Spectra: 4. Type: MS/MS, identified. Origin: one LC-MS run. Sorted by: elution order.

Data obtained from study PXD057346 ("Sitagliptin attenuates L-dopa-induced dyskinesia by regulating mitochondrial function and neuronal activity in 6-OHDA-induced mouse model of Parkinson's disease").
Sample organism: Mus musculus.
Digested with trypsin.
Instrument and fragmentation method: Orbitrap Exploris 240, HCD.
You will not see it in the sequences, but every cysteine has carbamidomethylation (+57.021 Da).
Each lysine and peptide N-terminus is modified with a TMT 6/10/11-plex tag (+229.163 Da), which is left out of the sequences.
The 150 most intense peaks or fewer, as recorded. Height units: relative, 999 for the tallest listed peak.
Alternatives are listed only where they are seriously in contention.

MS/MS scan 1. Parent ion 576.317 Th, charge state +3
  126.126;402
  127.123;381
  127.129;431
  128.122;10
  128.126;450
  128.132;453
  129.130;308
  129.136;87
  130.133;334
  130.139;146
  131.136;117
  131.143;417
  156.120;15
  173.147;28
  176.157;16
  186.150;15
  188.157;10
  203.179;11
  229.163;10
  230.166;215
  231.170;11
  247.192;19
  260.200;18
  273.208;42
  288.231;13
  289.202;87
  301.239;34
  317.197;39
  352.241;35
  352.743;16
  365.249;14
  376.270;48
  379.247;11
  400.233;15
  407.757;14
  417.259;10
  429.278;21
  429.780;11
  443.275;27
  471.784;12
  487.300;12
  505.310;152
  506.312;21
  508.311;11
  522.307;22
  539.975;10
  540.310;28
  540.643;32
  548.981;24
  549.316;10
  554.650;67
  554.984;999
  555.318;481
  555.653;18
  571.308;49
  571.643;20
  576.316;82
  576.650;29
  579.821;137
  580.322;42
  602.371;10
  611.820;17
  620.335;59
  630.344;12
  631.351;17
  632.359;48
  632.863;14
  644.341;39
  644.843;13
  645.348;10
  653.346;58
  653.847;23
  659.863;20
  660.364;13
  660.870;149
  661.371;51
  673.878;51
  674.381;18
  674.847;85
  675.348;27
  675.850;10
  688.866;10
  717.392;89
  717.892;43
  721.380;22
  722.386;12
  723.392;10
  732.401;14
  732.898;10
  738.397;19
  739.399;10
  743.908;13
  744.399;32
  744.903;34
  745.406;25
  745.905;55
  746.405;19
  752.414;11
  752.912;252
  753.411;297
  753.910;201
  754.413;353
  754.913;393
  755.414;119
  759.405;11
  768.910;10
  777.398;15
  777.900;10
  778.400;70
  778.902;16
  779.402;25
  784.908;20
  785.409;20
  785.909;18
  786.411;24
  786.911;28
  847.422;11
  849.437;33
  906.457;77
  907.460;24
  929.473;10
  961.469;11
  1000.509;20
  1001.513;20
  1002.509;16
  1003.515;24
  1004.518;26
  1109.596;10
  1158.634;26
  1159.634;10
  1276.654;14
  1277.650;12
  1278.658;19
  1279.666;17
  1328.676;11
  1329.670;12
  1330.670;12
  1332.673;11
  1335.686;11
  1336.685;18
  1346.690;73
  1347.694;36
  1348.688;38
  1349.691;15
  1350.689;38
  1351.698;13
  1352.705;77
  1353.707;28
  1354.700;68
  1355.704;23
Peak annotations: 376.27 y1 +K; 505.31 y2 +E; 620.34 y3 +D; 721.38 y4 +T; 778.40 y5 +G; 849.44 y6 +A; 906.46 y7 +G; 632.36 y8^2+ +K; 317.20 b1 +S; 611.82 b8^2+; 487.30 y2-H2O; 400.23 b2-CH4SO; 1158.63 b8-CH4SO; 289.20 a1; 554.98 precursor-CH4SO^3+; 576.32 precursor^3+; 230.17 whole tag; 126.13 reporter ion; 127.12 reporter ion; 127.13 reporter ion; 128.12 reporter ion; 128.13 reporter ion; 128.13 reporter ion; 129.13 reporter ion; 129.14 reporter ion; 130.13 reporter ion; 130.14 reporter ion; 131.14 reporter ion; 131.14 reporter ion; 231.17 whole tag iso1; 506.31 y2 iso1; 555.32 precursor-CH4SO^3+ iso1; 555.65 precursor-CH4SO^3+ iso2; 576.65 precursor^3+ iso1; 632.86 y8^2+ iso1; 722.39 y4 iso1; 723.39 y4 iso2; 779.40 y5 iso1; 907.46 y7 iso1; 1159.63 b8-CH4SO iso1
ID: SM[Oxidation]KGAGTDEK
Assignment confidence: probable, 90%
Theoretical neutral mass: 1725.9540 Da
Explained intensity: 59%
Neutral mass: 1725.929 Da

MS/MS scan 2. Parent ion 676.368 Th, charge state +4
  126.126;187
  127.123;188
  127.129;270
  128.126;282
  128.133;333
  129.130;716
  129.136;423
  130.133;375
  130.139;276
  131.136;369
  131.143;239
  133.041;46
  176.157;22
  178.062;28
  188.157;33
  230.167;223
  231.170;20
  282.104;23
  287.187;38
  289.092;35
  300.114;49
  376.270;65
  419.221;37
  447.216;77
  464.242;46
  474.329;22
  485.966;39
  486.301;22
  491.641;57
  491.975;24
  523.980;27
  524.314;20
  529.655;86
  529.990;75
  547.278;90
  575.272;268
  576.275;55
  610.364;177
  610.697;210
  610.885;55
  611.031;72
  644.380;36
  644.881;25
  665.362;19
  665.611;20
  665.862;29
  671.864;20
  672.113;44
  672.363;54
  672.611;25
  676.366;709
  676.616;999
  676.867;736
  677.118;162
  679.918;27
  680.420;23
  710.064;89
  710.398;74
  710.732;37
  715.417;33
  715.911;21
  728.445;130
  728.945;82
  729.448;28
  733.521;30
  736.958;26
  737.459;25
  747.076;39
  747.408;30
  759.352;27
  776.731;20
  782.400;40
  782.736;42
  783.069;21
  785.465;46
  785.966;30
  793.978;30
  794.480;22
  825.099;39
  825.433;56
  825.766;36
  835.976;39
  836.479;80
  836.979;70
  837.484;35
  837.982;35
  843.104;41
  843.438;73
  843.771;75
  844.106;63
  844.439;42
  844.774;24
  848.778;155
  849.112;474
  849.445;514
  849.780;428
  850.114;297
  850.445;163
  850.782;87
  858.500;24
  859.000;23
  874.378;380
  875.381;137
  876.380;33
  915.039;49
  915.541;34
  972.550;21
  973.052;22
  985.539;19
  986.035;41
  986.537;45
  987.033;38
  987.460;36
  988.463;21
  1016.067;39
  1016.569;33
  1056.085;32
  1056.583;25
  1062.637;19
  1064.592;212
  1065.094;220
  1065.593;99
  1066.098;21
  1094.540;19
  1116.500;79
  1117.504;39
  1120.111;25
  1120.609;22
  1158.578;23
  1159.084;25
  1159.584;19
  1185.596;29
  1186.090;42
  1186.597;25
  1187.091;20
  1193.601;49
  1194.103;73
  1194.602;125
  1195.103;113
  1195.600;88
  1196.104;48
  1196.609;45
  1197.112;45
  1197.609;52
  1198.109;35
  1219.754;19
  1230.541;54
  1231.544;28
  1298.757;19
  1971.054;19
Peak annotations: 376.27 y1 +K; 733.52 y2 +K; 474.33 y4^2+ +TI; 1219.75 y7 +GSQ; 736.96 y9^2+ +PR; 491.64 y9^3+; 793.98 y10^2+ +N; 529.66 y10^3+; 858.50 y11^2+ +E; 915.04 y12^2+ +I; 610.36 y12^3+; 972.55 y13^2+ +D; 1016.07 y14^2+ +S; 1064.59 y15^2+ +P; 710.06 y15^3+; 287.19 b1 +G; 447.22 b2 +C; 575.27 b3 +Q; 759.35 b5 +PS; 874.38 b6 +D; 987.46 b7 +I; 1116.50 b8 +E; 1230.54 b9 +N; 679.92 y8-NH3^2+; 728.45 y9-NH3^2+; 785.47 y10-NH3^2+; 1056.09 y15-NH3^2+; 1120.11 y16-NH3^2+; 419.22 a2; 547.28 a3; 671.86 precursor-H2O^4+; 672.11 precursor-NH3^4+; 676.37 precursor^4+; 282.10 internal PSD-H2O; 289.09 internal CQ; 300.11 internal PSD; 133.04 Imm-C(cam); 230.17 whole tag; 126.13 reporter ion; 127.12 reporter ion; 127.13 reporter ion; 128.13 reporter ion; 128.13 reporter ion; 129.13 reporter ion; 129.14 reporter ion; 130.13 reporter ion; 130.14 reporter ion; 131.14 reporter ion; 131.14 reporter ion; 231.17 whole tag iso1; 491.98 y9^3+ iso1; 529.99 y10^3+ iso1; 576.28 b3 iso1; 610.70 y12^3+ iso1; 611.03 y12^3+ iso2; 672.36 precursor-NH3^4+ iso1; 672.61 precursor-NH3^4+ iso2; 676.62 precursor^4+ iso1; 676.87 precursor^4+ iso2; 677.12 precursor^4+ iso3; 680.42 y8-NH3^2+ iso1; 710.40 y15^3+ iso1; 710.73 y15^3+ iso2; 728.95 y9-NH3^2+ iso1; 729.45 y9-NH3^2+ iso2; 737.46 y9^2+ iso1; 785.97 y10-NH3^2+ iso1; 794.48 y10^2+ iso1; 859.00 y11^2+ iso1; 875.38 b6 iso1; 876.38 b6 iso2; 915.54 y12^2+ iso1; 973.05 y13^2+ iso1; 988.46 b7 iso1; 1016.57 y14^2+ iso1; 1056.58 y15-NH3^2+ iso1; 1065.09 y15^2+ iso1; 1065.59 y15^2+ iso2; 1066.10 y15^2+ iso3; 1117.50 b8 iso1; 1120.61 y16-NH3^2+ iso1; 1231.54 b9 iso1
ID: GCQPSDIENPRGSQTIKK
Assignment confidence: secure, 99%
Theoretical neutral mass: 2701.4790 Da
Explained intensity: 70%
Neutral mass: 2701.443 Da

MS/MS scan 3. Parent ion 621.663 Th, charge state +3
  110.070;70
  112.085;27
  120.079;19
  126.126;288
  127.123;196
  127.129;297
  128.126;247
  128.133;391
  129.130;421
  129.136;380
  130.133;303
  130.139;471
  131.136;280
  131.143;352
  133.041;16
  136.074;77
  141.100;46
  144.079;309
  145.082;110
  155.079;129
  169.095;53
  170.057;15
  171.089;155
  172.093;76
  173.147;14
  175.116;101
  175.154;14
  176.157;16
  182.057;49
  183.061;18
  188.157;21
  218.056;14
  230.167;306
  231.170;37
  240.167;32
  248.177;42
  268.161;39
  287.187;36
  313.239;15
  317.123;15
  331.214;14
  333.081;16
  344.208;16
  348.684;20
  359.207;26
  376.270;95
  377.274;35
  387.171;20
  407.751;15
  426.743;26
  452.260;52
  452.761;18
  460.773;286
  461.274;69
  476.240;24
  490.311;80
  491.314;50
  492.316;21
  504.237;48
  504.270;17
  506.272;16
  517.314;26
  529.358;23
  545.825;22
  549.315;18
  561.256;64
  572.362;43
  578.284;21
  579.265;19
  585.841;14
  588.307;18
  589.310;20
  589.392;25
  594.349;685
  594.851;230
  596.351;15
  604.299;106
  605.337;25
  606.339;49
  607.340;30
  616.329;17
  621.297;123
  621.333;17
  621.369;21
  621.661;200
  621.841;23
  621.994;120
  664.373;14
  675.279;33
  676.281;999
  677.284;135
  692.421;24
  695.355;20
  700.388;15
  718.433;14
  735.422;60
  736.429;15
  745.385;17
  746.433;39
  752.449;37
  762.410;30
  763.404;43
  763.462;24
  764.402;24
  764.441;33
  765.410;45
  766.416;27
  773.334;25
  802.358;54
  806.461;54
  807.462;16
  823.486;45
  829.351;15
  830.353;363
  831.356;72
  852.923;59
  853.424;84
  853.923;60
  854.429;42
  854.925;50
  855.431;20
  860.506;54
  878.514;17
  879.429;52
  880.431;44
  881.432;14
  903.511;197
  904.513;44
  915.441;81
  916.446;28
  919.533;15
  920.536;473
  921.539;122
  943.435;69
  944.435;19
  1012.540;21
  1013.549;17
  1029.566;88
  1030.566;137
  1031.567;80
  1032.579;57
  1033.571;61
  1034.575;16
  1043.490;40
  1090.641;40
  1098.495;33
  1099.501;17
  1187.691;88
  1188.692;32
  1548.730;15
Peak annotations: 175.12 y1 +R; 589.39 y3 +GK; 752.45 y4 +Y; 823.49 y5 +A; 920.54 y6 +P; 460.77 y6^2+; 517.31 y7^2+ +I; 1090.64 y8 +G; 545.83 y8^2+; 1187.69 y9 +P; 594.35 y9^2+; 287.19 b1 +G; 344.21 b2 +G; 504.24 b3 +C; 561.26 b4 +G; 676.28 b5 +D; 773.33 b6 +P; 830.35 b7 +G; 943.44 b8 +I; 572.36 y3-NH3; 735.42 y4-NH3; 806.46 y5-NH3; 903.51 y6-NH3; 452.26 y6-NH3^2+; 585.84 y9-NH3^2+; 476.24 a3; 802.36 a7; 915.44 a8; 621.66 precursor^3+; 141.10 internal PA-CO; 155.08 internal PG; 169.10 internal PA; 218.06 internal GC; 268.16 internal PGI; 333.08 internal CGD; 746.43 internal PAYGK; 112.09 Imm-R-NH3; 133.04 Imm-C(cam); 136.07 Imm-Y; 230.17 whole tag; 126.13 reporter ion; 127.12 reporter ion; 127.13 reporter ion; 128.13 reporter ion; 128.13 reporter ion; 129.13 reporter ion; 129.14 reporter ion; 130.13 reporter ion; 130.14 reporter ion; 131.14 reporter ion; 131.14 reporter ion; 231.17 whole tag iso1; 452.76 y6-NH3^2+ iso1; 461.27 y6^2+ iso1; 594.85 y9^2+ iso1; 621.99 precursor^3+ iso1; 677.28 b5 iso1; 736.43 y4-NH3 iso1; 807.46 y5-NH3 iso1; 831.36 b7 iso1; 904.51 y6-NH3 iso1; 916.45 a8 iso1; 921.54 y6 iso1; 944.44 b8 iso1; 1188.69 y9 iso1
ID: GGCGDPGIPAYGKR
Assignment confidence: secure, 99%
Theoretical neutral mass: 1861.9874 Da
Explained intensity: 74%
Neutral mass: 1861.967 Da

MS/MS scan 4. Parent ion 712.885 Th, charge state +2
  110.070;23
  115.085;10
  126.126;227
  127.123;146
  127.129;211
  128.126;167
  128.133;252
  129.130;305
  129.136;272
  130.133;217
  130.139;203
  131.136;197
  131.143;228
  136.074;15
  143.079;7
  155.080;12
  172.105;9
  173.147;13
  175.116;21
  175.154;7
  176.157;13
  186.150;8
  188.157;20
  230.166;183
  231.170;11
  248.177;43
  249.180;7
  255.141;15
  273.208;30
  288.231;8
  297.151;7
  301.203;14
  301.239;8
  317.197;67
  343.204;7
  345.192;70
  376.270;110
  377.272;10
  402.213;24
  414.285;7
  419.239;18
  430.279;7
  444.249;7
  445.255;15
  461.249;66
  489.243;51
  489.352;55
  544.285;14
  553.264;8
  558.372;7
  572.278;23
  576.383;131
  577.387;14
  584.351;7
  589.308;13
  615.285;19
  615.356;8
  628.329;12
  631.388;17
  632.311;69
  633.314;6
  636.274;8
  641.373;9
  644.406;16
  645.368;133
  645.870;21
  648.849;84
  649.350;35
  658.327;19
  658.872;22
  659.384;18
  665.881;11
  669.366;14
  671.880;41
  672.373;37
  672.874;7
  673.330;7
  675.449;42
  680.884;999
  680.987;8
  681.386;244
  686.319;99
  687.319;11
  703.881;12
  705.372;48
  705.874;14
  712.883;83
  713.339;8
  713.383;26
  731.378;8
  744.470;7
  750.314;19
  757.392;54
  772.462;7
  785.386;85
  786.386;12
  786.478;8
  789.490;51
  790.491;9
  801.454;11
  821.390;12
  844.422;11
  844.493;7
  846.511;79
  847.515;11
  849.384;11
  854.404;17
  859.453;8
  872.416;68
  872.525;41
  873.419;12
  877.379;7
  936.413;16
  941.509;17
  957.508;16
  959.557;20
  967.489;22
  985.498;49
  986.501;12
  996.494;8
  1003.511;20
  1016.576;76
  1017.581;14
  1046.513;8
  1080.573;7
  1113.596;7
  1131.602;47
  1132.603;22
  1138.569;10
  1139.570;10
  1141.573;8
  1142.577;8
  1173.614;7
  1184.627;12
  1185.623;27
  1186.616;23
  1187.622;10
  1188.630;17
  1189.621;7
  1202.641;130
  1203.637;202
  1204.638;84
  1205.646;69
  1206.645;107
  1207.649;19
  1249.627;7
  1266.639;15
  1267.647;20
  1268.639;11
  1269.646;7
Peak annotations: 376.27 y1 +K; 489.35 y2 +L; 576.38 y3 +S; 675.45 y4 +V; 789.49 y5 +N; 1080.57 y8 +GSM[Oxidation]; 345.19 b1 +D; 402.21 b2 +G; 489.24 b3 +S; 636.27 b4 +M[Oxidation]; 750.31 b5 +N; 849.38 b6 +V; 936.41 b7 +S; 558.37 y3-H2O; 772.46 y5-NH3; 872.53 y6-CH4SO; 959.56 y7-CH4SO; 1016.58 y8-CH4SO; 572.28 b4-CH4SO; 686.32 b5-CH4SO; 785.39 b6-CH4SO; 872.42 b7-CH4SO; 985.50 b8-CH4SO; 317.20 a1; 461.25 a3; 821.39 a6; 680.88 precursor-CH4SO^2+; 703.88 precursor-H2O^2+; 712.88 precursor^2+; 230.17 whole tag; 126.13 reporter ion; 127.12 reporter ion; 127.13 reporter ion; 128.13 reporter ion; 128.13 reporter ion; 129.13 reporter ion; 129.14 reporter ion; 130.13 reporter ion; 130.14 reporter ion; 131.14 reporter ion; 131.14 reporter ion; 231.17 whole tag iso1; 377.27 y1 iso1; 577.39 y3 iso1; 681.39 precursor-CH4SO^2+ iso1; 687.32 b5-CH4SO iso1; 713.38 precursor^2+ iso1; 786.39 b6-CH4SO iso1; 790.49 y5 iso1; 873.42 b7-CH4SO iso1; 986.50 b8-CH4SO iso1; 1017.58 y8-CH4SO iso1
ID: DGSM[Oxidation]NVSLK
Assignment confidence: secure, 99%
Theoretical neutral mass: 1423.7747 Da
Explained intensity: 70%
Neutral mass: 1423.755 Da